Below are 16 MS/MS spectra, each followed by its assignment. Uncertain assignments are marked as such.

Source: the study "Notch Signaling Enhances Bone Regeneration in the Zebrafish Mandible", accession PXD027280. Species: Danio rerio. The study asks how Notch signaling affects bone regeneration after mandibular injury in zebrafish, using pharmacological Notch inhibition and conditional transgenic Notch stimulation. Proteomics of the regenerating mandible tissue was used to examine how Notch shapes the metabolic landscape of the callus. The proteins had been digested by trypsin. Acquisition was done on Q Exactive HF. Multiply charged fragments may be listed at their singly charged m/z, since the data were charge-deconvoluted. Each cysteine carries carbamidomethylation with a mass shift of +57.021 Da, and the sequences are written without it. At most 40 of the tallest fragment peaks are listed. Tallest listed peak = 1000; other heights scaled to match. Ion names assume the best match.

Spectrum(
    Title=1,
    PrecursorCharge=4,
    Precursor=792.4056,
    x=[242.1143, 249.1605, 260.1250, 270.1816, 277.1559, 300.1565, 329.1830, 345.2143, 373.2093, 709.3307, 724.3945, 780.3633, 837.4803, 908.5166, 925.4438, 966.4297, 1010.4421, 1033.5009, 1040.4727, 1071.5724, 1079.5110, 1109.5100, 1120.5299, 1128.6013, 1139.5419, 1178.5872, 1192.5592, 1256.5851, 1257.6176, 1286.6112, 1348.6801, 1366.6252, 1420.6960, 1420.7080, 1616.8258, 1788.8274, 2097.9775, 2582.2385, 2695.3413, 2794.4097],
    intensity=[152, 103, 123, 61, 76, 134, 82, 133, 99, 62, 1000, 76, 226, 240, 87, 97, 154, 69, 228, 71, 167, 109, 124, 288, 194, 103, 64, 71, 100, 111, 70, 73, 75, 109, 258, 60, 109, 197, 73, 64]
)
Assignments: 242.1143 = b3-18; 260.1250 = b3; 270.1816 = int. GIV; 300.1565 = int. LDA; 345.2143 = a4; 373.2093 = b4; 724.3945 = y6; 837.4803 = y7; 908.5166 = y8; 1071.5724 = y9; 1128.6013 = y10; 1420.7080 = y12; 1616.8258 = y14; 2582.2385 = y24; 2695.3413 = y25; 2794.4097 = y26
Potential peptides:
1. TTGIVLDAGDGVTHNVPVYEGYALPHAIMR 0.90

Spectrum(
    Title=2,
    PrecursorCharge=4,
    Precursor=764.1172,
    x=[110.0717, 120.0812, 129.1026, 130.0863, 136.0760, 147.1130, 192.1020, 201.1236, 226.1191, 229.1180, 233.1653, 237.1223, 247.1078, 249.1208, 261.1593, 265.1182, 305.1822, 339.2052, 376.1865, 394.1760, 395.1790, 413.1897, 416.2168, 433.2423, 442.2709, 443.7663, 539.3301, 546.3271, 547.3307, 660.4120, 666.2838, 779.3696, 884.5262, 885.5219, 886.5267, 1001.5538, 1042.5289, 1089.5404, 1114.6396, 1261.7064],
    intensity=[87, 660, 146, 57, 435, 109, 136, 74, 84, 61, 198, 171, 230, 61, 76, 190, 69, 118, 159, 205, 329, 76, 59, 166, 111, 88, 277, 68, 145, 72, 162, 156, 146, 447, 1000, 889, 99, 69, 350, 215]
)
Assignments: 120.0812 = imm(F); 136.0760 = imm(Y); 416.2168 = y7^2; 442.2709 = y4; 539.3301 = y5
Potential peptides:
1. SGDAAIVEMIPGKPM(+15.99)CVESFSEYPPLGR 0.30
2. SGDAAIVEM(+15.99)IPGKPMCVESFSEYPPLGR 0.30
Localization is not certain.

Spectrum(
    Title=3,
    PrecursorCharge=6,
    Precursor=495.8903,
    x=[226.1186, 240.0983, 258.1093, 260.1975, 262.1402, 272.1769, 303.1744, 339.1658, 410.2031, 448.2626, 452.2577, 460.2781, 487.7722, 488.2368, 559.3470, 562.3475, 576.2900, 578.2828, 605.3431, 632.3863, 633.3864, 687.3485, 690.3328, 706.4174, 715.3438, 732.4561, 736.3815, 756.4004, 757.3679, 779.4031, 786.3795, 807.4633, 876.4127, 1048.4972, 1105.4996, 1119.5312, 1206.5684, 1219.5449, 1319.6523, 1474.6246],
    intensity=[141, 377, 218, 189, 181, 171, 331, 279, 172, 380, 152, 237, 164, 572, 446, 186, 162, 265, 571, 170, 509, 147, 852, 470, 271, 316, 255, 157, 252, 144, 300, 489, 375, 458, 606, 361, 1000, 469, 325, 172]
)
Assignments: 226.1186 = int. AGP; 262.1402 = y2; 578.2828 = b5; 687.3485 = a6; 715.3438 = b6; 757.3679 = y6; 786.3795 = b7; 1048.4972 = y9; 1105.4996 = b10; 1119.5312 = y10; 1206.5684 = y11; 1219.5449 = b11; 1319.6523 = y12; 1474.6246 = b14-17
Potential peptides:
1. HGFHVHAFGDNTNGCISAGPHFNPHDK 0.90

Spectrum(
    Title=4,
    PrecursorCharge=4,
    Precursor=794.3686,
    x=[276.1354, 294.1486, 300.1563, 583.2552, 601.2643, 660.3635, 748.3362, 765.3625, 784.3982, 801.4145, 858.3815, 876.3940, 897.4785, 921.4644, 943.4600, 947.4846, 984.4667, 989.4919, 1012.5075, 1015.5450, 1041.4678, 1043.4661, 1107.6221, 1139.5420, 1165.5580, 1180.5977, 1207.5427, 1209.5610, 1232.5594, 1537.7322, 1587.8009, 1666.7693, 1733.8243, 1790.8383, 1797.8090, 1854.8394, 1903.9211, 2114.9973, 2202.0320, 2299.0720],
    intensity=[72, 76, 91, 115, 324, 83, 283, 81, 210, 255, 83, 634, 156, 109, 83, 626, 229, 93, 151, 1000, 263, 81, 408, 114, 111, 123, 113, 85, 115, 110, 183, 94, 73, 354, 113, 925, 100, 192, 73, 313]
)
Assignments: 276.1354 = int. FQ; 294.1486 = y2; 583.2552 = b5-18; 601.2643 = b5; 748.3362 = b6; 858.3815 = b7-18; 876.3940 = b7; 943.4600 = y8; 984.4667 = y18^2; 1043.4661 = b9-17; 1207.5427 = b10; 1209.5610 = y10; 1537.7322 = y14; 1666.7693 = y15; 1733.8243 = y16-64; 1790.8383 = y17-64; 1797.8090 = y16; 1854.8394 = y17; 1903.9211 = y18-64; 2114.9973 = y19; 2202.0320 = y20; 2299.0720 = y21
Potential peptides:
1. CPETLFQPSFIGMESAGIHETTYNGIM(+15.99)K 0.50
2. CPETLFQPSFIGMESAGIHETAYNSIM(+15.99)K 0.40
More than one peptide fits the precursor and some of the fragments.

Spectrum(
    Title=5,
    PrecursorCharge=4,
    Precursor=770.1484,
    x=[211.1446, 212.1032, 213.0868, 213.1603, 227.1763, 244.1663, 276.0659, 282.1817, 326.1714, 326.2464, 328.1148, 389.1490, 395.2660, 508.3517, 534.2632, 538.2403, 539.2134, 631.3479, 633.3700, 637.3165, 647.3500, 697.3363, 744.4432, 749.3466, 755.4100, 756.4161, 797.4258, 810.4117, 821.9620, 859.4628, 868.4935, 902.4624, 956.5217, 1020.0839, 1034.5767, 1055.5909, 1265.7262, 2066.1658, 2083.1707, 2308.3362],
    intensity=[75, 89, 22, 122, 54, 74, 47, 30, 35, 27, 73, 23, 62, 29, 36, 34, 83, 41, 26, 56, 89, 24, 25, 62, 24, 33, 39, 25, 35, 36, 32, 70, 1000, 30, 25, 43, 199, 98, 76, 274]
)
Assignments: 211.1446 = int. PL; 212.1032 = int. PN; 213.0868 = int. DP; 213.1603 = b2; 227.1763 = int. LL; 276.0659 = int. CD; 326.1714 = int. DPL; 326.2464 = b3; 328.1148 = int. PDD; 389.1490 = int. LCD; 395.2660 = b4-18; 508.3517 = b5-18; 539.2134 = int. PNPDD; 631.3479 = y5; 633.3700 = y11^2; 637.3165 = int. PDDPLV; 647.3500 = int. PDIAHI; 744.4432 = y6; 755.4100 = b7-18; 859.4628 = y7; 868.4935 = b8-18; 902.4624 = y16^2; 956.5217 = y8; 1055.5909 = y9; 1265.7262 = y11
Potential peptides:
1. VLLSICSLLCDPNPDDPLVPDIAHIYK 0.90

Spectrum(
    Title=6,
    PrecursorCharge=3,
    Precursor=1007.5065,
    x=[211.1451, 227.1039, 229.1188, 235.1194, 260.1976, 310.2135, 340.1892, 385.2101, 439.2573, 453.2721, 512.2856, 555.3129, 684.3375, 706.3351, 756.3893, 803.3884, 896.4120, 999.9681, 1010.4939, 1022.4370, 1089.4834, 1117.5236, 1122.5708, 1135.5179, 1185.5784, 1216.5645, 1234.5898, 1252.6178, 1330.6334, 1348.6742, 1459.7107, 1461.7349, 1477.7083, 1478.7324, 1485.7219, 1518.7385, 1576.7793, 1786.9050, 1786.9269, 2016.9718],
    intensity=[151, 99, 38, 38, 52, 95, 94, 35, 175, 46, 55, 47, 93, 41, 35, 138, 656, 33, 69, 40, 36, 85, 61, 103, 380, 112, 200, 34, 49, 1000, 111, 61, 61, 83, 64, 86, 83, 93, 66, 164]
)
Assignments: 211.1451 = int. PI; 227.1039 = int. EP; 229.1188 = int. VE; 260.1976 = y2; 310.2135 = int. LVP; 340.1892 = int. PEI; 439.2573 = int. PIVE; 453.2721 = int. PEIL; 512.2856 = y4; 684.3375 = y6; 896.4120 = y8; 1022.4370 = b9; 1117.5236 = b10-18; 1122.5708 = y10; 1135.5179 = b10; 1216.5645 = b11-18; 1234.5898 = b11; 1348.6742 = y12; 1459.7107 = y13-18; 1477.7083 = y13; 1576.7793 = y14; 1786.9269 = y16
Potential peptides:
1. YASICQQNGLVPIVEPEILPDGDHDLK 0.90

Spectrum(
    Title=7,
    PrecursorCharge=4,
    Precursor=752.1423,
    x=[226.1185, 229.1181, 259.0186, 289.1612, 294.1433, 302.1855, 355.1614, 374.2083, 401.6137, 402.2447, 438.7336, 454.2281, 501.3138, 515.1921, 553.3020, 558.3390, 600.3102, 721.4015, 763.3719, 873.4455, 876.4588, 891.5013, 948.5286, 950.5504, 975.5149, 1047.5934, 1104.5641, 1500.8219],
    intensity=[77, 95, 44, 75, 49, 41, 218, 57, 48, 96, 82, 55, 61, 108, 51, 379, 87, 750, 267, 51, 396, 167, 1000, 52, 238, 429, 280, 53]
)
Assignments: 229.1181 = int. VE; 289.1612 = y2; 355.1614 = int. PEQ; 374.2083 = int. PIY; 402.2447 = y3; 454.2281 = int. PEQV; 501.3138 = y4; 515.1921 = int. QCPE; 553.3020 = int. PEQVV; 558.3390 = y5; 600.3102 = b5; 721.4015 = y6; 763.3719 = b6; 876.4588 = b7; 891.5013 = y8; 948.5286 = y9; 975.5149 = b8; 1047.5934 = y10; 1104.5641 = b9; 1500.8219 = y14
Potential peptides:
1. LM(+15.99)EPIYLVEIQCPEQVVGGIYGVLNR 0.99

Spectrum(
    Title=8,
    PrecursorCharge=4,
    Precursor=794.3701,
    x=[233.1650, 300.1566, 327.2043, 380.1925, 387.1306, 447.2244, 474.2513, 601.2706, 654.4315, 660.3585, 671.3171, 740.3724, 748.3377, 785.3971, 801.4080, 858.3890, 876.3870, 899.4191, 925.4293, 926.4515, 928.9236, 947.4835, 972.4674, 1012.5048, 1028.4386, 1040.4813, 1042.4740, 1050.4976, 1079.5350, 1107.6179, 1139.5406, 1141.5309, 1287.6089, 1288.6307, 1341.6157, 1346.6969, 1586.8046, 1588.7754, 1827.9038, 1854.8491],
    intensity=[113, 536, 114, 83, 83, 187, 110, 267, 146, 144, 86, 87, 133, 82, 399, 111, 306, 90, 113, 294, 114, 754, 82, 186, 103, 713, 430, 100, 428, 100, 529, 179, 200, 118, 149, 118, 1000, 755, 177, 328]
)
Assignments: 380.1925 = int. IHE; 387.1306 = b3; 447.2244 = y4-17; 601.2706 = b5; 748.3377 = b6; 858.3890 = b7-18; 876.3870 = b7; 899.4191 = y16^2; 926.4515 = y8-17; 1042.4740 = b9-18; 1141.5309 = y21-17^2; 1287.6089 = y23^2; 1854.8491 = y17
Potential peptides:
1. CPETLFQPSFIGMESAGIHETTYNGIM(+15.99)K 0.25
2. CPETLFQPSFIGMESAGIHETAYNSIM(+15.99)K 0.15
3. CPETLFQPSFIGM(+15.99)ESAGIHETTYNGIMK 0.15

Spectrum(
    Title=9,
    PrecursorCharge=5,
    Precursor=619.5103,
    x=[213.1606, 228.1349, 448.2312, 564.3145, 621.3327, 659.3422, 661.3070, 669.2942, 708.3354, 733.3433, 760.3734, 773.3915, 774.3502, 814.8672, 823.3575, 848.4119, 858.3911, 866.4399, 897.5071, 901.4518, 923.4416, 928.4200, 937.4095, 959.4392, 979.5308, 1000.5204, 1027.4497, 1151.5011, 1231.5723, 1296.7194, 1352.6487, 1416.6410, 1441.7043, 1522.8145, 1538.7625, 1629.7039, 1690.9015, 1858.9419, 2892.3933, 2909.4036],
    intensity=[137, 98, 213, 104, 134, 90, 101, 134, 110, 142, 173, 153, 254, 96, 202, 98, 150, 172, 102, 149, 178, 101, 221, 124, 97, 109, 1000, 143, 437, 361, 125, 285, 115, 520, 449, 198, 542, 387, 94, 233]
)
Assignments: 661.3070 = b6; 760.3734 = b7; 858.3911 = y8; 923.4416 = b8; 959.4392 = y9; 1352.6487 = y13-64; 1416.6410 = y13; 2892.3933 = y26-17; 2909.4036 = y26
Potential peptides:
1. ALSDHHVYLEGTLLKPNM(+15.99)VTAGHACSQK 0.90

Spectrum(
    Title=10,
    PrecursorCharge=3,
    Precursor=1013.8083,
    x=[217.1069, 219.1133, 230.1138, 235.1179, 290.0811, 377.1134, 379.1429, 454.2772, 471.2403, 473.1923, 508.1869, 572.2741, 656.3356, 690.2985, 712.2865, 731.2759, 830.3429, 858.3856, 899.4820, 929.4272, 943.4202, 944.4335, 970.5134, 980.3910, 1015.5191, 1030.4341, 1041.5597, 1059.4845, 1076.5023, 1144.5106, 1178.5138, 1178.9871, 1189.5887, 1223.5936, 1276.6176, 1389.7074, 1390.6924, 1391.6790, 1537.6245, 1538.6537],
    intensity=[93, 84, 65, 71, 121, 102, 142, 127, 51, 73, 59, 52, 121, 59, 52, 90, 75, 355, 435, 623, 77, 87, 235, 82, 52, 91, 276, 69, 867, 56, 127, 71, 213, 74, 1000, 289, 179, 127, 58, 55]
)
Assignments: 219.1133 = b2; 290.0811 = int. CE; 377.1134 = int. CES; 379.1429 = b3; 454.2772 = y4; 508.1869 = b4; 656.3356 = y6; 690.2985 = b6-18; 858.3856 = y8; 929.4272 = y9; 1059.4845 = y10-17; 1076.5023 = y10; 1189.5887 = y11; 1276.6176 = y12; 1389.7074 = y13; 1537.6245 = b13
Potential peptides:
1. FACESIVEELEDDIISLFASDSDHVAK 0.90

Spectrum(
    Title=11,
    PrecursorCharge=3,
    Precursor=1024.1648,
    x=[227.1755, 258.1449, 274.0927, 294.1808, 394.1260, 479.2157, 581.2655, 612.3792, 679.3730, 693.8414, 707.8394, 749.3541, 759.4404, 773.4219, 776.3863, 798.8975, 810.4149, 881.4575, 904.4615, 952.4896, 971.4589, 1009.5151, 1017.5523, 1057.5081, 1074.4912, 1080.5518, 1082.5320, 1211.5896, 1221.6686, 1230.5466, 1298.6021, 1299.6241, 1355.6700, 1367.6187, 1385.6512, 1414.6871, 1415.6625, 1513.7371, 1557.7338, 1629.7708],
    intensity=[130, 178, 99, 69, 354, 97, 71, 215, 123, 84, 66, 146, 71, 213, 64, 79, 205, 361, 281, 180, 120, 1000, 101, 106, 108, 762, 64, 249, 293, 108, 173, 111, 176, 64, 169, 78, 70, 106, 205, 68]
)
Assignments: 479.2157 = b9-18^2; 581.2655 = b11^2; 679.3730 = y5; 707.8394 = b14^2; 798.8975 = b16-18^2; 810.4149 = y6; 881.4575 = y7; 952.4896 = y8; 1009.5151 = y9; 1074.4912 = b10; 1080.5518 = y10; 1211.5896 = y11; 1298.6021 = y12; 1367.6187 = y13-18; 1385.6512 = y13; 1414.6871 = b14; 1513.7371 = b15; 1557.7338 = y15
Potential peptides:
1. EGQFGYVHGVSGPVVTASSMAGAAMYELVR 0.90

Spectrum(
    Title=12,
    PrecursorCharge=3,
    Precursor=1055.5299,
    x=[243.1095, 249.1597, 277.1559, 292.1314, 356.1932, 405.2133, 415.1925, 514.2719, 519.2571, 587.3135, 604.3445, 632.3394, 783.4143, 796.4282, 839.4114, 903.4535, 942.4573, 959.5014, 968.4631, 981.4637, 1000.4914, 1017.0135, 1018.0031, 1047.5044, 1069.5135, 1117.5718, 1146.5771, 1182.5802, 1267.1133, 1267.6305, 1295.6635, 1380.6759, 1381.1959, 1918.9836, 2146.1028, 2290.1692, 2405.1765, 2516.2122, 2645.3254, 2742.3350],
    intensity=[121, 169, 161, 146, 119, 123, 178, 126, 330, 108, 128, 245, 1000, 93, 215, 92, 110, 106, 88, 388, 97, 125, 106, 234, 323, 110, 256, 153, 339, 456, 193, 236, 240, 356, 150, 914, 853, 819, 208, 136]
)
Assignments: 243.1095 = int. QN; 249.1597 = a2; 277.1559 = b2; 292.1314 = int. YQ; 356.1932 = int. QNI; 405.2133 = b3; 514.2719 = y5; 519.2571 = b4; 604.3445 = a5; 632.3394 = b5; 783.4143 = y8; 959.5014 = y19^2; 1017.0135 = y20^2; 1182.5802 = b22-18^2; 1267.1133 = y25^2; 1380.6759 = y27^2; 2146.1028 = y21; 2290.1692 = y23; 2405.1765 = y24; 2516.2122 = y25-17; 2742.3350 = y27-18
Potential peptides:
1. IYQNIQDGSLDLNAAESGVQHKPTAPQGGR 0.90

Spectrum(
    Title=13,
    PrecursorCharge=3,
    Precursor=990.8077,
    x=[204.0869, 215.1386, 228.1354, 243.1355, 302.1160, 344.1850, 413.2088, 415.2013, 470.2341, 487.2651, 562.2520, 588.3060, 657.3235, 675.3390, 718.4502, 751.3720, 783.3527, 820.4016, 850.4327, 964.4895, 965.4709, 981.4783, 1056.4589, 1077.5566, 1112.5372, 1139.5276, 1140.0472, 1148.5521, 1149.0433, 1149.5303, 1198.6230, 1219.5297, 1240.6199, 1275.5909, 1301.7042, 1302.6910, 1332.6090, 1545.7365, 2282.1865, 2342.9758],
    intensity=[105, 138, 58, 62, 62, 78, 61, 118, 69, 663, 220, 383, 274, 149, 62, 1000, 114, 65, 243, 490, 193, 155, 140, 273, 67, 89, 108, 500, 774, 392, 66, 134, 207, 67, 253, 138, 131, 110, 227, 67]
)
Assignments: 215.1386 = int. TL; 228.1354 = int. LN; 243.1355 = int. LE; 302.1160 = b3-18; 415.2013 = b4-18; 470.2341 = y4-17; 487.2651 = y4; 562.2520 = b5; 588.3060 = y5; 657.3235 = b6-18; 675.3390 = b6; 751.3720 = y6; 850.4327 = y7; 964.4895 = y8; 1077.5566 = y9; 1139.5276 = y20-18^2; 1140.0472 = y20-17^2; 1148.5521 = y20^2; 1240.6199 = y10
Potential peptides:
1. SMTLELPPTGVSEDCLYLNVYTPSQR 0.90

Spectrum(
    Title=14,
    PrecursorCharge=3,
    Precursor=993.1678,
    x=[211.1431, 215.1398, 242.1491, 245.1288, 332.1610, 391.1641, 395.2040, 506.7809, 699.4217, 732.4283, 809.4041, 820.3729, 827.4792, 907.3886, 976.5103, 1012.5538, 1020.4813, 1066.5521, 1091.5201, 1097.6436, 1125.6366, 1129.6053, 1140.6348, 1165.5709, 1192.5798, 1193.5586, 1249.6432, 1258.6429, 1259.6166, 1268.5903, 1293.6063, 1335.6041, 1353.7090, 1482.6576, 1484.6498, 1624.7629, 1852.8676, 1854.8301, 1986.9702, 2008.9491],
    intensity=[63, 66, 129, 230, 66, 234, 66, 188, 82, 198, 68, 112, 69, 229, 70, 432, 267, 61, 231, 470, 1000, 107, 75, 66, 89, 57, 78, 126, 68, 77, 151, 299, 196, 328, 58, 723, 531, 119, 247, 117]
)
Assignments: 211.1431 = int. IP; 332.1610 = int. PSF; 395.2040 = y3; 506.7809 = b10^2; 699.4217 = b7; 820.3729 = y6; 827.4792 = b8; 907.3886 = y7; 1012.5538 = b10; 1020.4813 = y8; 1091.5201 = y9; 1097.6436 = a11; 1125.6366 = b11; 1192.5798 = y10; 1259.6166 = y23-18^2; 1268.5903 = y23^2; 1293.6063 = y11; 1353.7090 = b13; 1624.7629 = y14; 1852.8676 = y16
Potential peptides:
1. RVVSTGVQQGIPMPSFTTALSFYDGYR 0.99

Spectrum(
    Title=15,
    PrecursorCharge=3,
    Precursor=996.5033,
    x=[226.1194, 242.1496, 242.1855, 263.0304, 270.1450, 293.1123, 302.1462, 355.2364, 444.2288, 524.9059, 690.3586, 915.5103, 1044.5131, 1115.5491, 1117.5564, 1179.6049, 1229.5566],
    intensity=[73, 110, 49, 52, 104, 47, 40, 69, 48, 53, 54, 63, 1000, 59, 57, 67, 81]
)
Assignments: 242.1496 = int. IQ; 293.1123 = int. YE; 355.2364 = b4; 690.3586 = y6; 1044.5131 = y9; 1115.5491 = y10
Potential peptides:
1. LGLALNFSVFYYEIQNAPEQACQLAK 0.60

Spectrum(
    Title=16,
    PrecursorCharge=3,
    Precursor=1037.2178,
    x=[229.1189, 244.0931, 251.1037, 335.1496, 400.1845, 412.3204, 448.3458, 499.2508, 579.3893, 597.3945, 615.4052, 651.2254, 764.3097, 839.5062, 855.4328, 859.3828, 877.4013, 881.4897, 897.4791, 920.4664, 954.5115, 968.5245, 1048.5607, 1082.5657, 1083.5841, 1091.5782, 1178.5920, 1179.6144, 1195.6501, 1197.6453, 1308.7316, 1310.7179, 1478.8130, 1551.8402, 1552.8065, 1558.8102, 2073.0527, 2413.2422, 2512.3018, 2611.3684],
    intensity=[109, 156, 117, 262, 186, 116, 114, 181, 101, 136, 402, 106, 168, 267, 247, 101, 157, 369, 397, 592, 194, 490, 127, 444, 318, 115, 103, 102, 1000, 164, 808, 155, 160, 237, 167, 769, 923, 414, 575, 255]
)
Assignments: 244.0931 = int. GEG; 335.1496 = y2; 400.1845 = b4; 499.2508 = b5; 920.4664 = y7; 1048.5607 = y8; 1178.5920 = b12; 1551.8402 = b15; 1558.8102 = y12; 2413.2422 = y20; 2512.3018 = y21; 2611.3684 = y22
Potential peptides:
1. GVQDVVVGEGTHFLIPWVQKPIIFDCR 0.90